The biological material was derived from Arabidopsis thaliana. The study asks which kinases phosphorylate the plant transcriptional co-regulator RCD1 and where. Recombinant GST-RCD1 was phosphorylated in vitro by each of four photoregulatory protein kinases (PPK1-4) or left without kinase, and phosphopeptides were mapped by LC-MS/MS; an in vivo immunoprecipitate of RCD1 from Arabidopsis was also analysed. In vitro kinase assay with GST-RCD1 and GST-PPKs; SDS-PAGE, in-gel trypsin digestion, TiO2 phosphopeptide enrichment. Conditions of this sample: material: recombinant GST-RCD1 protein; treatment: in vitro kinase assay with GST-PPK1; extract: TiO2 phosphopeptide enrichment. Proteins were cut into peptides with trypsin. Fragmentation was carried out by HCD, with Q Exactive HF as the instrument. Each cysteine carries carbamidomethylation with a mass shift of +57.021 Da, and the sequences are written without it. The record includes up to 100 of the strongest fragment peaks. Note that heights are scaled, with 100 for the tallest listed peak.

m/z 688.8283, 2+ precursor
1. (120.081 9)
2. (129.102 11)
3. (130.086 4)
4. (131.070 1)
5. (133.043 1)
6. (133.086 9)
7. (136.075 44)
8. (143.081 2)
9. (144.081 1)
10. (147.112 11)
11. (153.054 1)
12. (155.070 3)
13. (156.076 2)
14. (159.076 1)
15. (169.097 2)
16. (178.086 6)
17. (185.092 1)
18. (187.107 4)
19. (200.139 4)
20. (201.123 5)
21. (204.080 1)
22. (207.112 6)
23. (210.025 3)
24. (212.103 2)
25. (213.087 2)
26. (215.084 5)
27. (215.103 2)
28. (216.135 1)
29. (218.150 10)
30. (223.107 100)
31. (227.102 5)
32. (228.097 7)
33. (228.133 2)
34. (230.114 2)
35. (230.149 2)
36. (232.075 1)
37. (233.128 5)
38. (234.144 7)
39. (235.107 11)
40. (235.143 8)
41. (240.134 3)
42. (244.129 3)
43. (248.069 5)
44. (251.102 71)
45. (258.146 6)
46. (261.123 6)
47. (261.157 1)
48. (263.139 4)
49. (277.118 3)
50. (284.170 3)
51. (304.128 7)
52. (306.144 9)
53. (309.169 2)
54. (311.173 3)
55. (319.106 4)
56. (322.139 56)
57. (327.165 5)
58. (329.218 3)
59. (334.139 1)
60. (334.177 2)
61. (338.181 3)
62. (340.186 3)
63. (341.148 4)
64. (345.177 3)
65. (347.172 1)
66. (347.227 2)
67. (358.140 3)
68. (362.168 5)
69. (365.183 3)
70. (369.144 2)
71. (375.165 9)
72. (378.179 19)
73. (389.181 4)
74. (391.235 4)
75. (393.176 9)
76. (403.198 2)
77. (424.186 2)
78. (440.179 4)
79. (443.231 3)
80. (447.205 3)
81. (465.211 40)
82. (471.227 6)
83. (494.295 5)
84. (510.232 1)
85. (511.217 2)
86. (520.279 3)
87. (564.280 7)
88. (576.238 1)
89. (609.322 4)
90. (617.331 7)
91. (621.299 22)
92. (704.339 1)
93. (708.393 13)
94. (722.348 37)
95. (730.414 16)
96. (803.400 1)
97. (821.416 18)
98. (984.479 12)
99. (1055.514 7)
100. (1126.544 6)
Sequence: SYAAYVTGVSCAK (0.99)
Share of listed intensity explained: 74%
Measured neutral mass: 1375.642 Da
Residues the ladder does not order: S1-Y2
Fragment assignments:
- y1-H2O, 129.102
- y1-NH3, 130.086
- imm. C(cam), 133.043
- imm. Y, 136.075
- internal AA, 143.081
- y1, 147.112
- internal TG, 159.076
- internal VS-H2O, 169.097
- internal VS, 187.107
- y2-H2O, 200.139
- y2-NH3, 201.123
- internal CA-CO, 204.080
- internal YA-CO, 207.112
- y2, 218.150
- a2, 223.107
- internal CA, 232.075
- internal YA, 235.107
- internal YV-CO, 235.143
- internal VTG-H2O, 240.134
- internal GVS, 244.129
- internal SC, 248.069
- b2, 251.102
- internal VTG, 258.146
- internal YV, 263.139
- b3-H2O, 304.128
- internal YAA, 306.144
- internal SCA, 319.106
- b3, 322.139
- internal AYV, 334.177
- internal TGVS, 345.177
- a4, 365.183
- b4-H2O, 375.165
- y3, 378.179
- b4, 393.176
- y4-H2O, 447.205
- y4, 465.211
- y5, 564.280
- y6, 621.299
- y7-H2O, 704.339
- y7, 722.348
- y8-H2O, 803.400
- y8, 821.416
- y9, 984.479
- y10, 1055.514
- y11, 1126.544